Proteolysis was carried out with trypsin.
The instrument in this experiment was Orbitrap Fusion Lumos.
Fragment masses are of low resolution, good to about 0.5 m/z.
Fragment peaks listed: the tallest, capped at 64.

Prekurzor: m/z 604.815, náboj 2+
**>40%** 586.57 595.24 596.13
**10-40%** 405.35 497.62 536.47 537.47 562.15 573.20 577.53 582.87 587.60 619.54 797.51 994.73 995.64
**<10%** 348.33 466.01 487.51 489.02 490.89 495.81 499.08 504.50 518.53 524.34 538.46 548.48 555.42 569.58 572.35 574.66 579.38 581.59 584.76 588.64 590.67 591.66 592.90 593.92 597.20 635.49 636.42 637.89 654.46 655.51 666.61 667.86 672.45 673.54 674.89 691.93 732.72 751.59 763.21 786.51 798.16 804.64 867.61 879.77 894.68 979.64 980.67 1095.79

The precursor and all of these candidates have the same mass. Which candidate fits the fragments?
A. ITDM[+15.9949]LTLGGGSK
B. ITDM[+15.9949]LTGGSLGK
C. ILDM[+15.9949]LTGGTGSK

Candidate A: ITDM[+15.9949]LTLGGGSK. For the b and y ions, the match counts are 12 for A, 9 for B and 4 for C.

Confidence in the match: 99%
Fragment matches: 348.33 (y4); 405.35 (y5); 518.53 (y6); 619.54 (y7); 732.72 (y8); 879.77 (y9); 994.73 (y10); 1095.79 (y11); 548.48 (y11^2); 804.64 (b7); 572.35 (b5-H2O); 673.54 (b6-H2O); 786.51 (b7-H2O); 995.64 (y10+i)